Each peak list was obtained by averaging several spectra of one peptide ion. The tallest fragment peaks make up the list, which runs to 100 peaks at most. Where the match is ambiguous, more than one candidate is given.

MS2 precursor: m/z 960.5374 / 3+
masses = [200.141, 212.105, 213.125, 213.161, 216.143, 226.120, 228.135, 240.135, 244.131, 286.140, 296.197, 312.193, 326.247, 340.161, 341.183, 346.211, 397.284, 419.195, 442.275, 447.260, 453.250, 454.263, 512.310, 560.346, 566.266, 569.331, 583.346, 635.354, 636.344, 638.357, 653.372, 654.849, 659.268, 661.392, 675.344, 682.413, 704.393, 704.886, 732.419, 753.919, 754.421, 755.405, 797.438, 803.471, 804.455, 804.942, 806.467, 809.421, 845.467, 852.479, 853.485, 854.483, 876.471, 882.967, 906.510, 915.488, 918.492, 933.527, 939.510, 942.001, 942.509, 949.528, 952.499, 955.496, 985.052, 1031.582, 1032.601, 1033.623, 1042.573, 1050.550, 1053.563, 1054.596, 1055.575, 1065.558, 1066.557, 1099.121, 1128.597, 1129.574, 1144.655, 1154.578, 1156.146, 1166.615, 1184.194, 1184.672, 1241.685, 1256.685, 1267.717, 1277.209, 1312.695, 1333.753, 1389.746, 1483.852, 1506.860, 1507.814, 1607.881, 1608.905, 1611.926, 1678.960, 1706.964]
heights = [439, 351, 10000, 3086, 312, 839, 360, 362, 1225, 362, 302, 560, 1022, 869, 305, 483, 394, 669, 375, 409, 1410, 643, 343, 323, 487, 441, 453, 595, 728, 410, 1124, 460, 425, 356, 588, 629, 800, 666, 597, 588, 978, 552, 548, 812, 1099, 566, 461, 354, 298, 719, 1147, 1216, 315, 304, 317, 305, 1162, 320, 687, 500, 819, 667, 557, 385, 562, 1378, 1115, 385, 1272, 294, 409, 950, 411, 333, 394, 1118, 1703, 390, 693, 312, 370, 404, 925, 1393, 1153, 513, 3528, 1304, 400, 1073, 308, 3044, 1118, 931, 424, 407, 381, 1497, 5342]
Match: LVLADGLIDASAQ(+0.98)KPELIIDAATLTGAAK (99%)
Modified residues: deamidation on Q13
Calculated mass: 2878.5903 Da
Intensity explained: 30%
Cleavages seen: 18 of 28
Order not shown by the fragments: L1-V2, I8-S11, A12-Q13, P15-L17, G26-K29
Matched peaks:
y2-H2O+ 200.14
b2+ 213.16
int. AAT-H2O 226.12
int. AAT 244.13
int. DGL 286.14
b3+ 326.25
y4+ 346.21
b4+ 397.28
y5+ 447.26
b5+ 512.31
y6+ 560.35
b6+ 569.33
y7+ 661.39
b7+ 682.41
y8+ 732.42
y9+ 803.47
y16++ 806.47
y18++ 906.51
y10+ 918.49
y11+ 1031.58
y11+ M+1 1032.60
y12+ 1144.66
y23++ 1156.15
y24++ 1184.67
b25++ 1267.72
y15+ 1483.85
y16+ 1611.93

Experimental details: The sample was sourced from Escherichia coli. Fragment ions were generated by HCD.